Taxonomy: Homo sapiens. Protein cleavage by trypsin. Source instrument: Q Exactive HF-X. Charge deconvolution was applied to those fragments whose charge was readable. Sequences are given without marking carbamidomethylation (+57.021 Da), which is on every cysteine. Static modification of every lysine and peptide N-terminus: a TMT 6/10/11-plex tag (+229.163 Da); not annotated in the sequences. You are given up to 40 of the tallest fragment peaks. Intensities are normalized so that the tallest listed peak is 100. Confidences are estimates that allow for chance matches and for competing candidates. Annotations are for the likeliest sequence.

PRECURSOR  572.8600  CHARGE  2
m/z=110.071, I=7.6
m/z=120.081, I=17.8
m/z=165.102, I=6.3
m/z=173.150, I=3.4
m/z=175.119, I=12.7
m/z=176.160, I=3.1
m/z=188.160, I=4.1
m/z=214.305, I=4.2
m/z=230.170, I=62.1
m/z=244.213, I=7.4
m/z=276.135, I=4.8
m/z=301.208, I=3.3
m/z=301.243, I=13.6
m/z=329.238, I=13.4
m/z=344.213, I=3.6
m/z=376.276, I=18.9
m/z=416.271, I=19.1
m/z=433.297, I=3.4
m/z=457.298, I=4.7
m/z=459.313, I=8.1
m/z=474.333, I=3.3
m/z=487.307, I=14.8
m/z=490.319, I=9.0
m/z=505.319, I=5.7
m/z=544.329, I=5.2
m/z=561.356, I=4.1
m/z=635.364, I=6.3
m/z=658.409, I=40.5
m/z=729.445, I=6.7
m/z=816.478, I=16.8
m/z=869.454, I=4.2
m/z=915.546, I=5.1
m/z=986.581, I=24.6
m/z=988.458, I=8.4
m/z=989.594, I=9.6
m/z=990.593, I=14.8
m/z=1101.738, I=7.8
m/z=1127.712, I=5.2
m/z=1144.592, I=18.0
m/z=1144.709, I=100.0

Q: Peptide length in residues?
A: 8 amino acid residues.

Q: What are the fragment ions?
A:
cleaved tag	230.170
a1+	301.243
b1+	329.238
y1+	376.276
b2+	416.271
y2+	433.297
a3+	459.313
b3+	487.307
y3+	490.319
y4-NH3+	544.329
y4+	561.356
y5+	658.409
y6+	729.445
y7+	816.478
precursor+	1144.709

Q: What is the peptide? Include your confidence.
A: VSAPAGGK
Posterior probability: 0.99

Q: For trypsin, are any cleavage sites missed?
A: No, none.

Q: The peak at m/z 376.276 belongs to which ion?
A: mz=376.276; ion=y1+; description=the last residue (K), charge 1+

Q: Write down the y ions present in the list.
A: y1, y2, y3, y4, y5, y6 and y7.